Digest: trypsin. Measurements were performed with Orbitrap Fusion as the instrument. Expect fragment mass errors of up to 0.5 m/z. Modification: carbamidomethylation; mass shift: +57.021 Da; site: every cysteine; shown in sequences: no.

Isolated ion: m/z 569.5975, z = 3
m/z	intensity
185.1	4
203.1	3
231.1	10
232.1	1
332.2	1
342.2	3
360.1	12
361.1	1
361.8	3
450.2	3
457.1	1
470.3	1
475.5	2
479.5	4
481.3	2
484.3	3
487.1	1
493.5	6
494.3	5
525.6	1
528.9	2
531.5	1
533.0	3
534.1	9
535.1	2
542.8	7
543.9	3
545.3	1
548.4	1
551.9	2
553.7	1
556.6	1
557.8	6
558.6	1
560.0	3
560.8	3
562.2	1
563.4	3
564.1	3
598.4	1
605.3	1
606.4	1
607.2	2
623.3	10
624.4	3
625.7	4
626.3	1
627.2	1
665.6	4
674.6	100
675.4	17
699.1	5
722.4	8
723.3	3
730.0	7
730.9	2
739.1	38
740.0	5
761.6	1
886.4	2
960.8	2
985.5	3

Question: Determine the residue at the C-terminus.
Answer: Lysine, symbol K.

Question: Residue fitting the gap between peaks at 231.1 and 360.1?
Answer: A residue mass of 129.0, that of glutamate (E), matches the observed gap of 129.0.

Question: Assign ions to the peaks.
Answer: 203.1 a2; 231.1 b2; 342.2 b3-18; 360.1 b3; 361.1 b3 isotope; 361.8 y6^2; 493.5 b9^2; 533.0 y9^2; 534.1 b10-18^2 or b10-17^2; 542.8 b10^2; 623.3 y5; 624.4 y5 isotope; 674.6 y12^2; 722.4 y6; 739.1 y13^2; 886.4 b8; 985.5 b9

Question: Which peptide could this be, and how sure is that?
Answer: DDEPSVDKVVETMDK - 0.99

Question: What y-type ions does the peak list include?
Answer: y5, y6, y9, y12 and y13.

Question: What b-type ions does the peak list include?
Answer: b2, b3, b8, b9 and b10.

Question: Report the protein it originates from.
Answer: Phasin family protein (B2M23_01605, A0AAC9QRB7), residues 71 to 85.